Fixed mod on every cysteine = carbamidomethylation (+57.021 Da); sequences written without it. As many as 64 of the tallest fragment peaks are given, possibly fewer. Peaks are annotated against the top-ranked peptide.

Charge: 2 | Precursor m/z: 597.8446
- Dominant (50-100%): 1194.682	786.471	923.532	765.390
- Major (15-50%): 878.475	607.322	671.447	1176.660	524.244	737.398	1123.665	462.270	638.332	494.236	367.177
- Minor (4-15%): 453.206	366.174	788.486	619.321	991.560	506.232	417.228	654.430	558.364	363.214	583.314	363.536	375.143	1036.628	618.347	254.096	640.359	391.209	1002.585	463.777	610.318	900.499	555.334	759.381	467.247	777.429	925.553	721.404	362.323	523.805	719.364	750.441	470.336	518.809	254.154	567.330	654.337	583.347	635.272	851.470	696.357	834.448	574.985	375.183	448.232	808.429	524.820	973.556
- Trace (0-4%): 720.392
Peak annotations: 558.364 y5 | 671.447 y6 +L | 786.471 y7 +D | 923.532 y8 +H | 462.270 y8++ | 1036.628 y9 +L | 518.809 y9++ | 1123.665 y10 +S | 524.244 b5 | 765.390 b7 +LQ | 878.475 b8 +L | 991.560 b9 +L | 654.430 y6-NH3 | 254.154 b3-H2O | 391.209 b4-H2O | 506.232 b5-H2O | 619.321 b6-H2O | 973.556 b9-H2O | 737.398 a7 | 1194.682 p | 494.236 internal HDLQ
Candidates, best first:
#1 ASLHDLQLLGK - 0.99
Theoretical neutral mass: 1193.6768 Da | Precursor error: -1.8 ppm | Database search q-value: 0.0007 | Organism: Homo sapiens | Precursor neutral mass: 1193.675 Da | Termini: one end was not made by the enzyme | Order taken from the database: G10-K11

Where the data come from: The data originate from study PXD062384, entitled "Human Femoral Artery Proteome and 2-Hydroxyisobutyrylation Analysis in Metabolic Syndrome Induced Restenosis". The biological source of the sample is Homo sapiens. Peptides were generated by digestion with trypsin. Instrument | timsTOF Pro. The software merged each recognised isotope cluster into one peak at charge 1.